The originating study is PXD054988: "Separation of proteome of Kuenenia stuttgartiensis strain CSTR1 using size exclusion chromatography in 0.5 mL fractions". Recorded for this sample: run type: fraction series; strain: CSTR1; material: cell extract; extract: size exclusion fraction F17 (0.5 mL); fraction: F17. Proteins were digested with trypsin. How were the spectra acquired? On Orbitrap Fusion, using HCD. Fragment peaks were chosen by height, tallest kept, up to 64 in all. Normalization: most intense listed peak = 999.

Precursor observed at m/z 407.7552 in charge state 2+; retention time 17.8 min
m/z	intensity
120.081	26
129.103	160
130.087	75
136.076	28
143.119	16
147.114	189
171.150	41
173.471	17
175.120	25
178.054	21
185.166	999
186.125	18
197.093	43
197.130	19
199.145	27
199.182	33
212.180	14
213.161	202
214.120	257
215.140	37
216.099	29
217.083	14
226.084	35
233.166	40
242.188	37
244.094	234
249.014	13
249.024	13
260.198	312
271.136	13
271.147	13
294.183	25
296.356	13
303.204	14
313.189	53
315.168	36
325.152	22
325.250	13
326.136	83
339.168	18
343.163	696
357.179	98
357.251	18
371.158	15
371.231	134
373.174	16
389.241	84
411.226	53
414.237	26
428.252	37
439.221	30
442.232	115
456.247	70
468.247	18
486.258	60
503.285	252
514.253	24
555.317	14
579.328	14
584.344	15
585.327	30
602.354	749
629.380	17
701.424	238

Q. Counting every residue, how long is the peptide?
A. The peptide is 7 residues long.

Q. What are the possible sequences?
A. LVVNEIK
Confidence: 99%

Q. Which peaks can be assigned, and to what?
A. 129.10 (y1-H2O), 130.09 (y1-NH3), 147.11 (y1), 171.15 (VV-CO internal), 185.17 (a2), 186.13 (VN-CO internal), 199.15 (VV internal), 213.16 (b2), 214.12 (VN internal), 216.10 (NE-CO internal), 226.08 (NE-H2O internal), 242.19 (y2-H2O), 244.09 (NE internal), 260.20 (y2), 313.19 (VVN internal), 325.15 (VNE-H2O internal), 339.17 (NEI-H2O internal), 343.16 (VNE internal), 357.18 (NEI internal), 371.23 (y3-H2O), 389.24 (y3), 442.23 (VVNE internal), 456.25 (VNEI internal), 486.26 (y4-NH3), 503.29 (y4), 555.32 (b5), 584.34 (y5-H2O), 585.33 (y5-NH3), 602.35 (y5), 701.42 (y6)

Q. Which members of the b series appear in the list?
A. b2 and b5.

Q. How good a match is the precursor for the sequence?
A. The calculated value is m/z 407.7553, and the resulting error is -0.2 ppm.

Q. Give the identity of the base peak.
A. You are looking at a2 at m/z 185.166, which corresponds to the first 2 residues (LV), charge 1+, minus CO.

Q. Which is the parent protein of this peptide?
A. Trigger factor (tig, Q1PW16, Kuenenia stuttgartiensis), residues 243 to 249.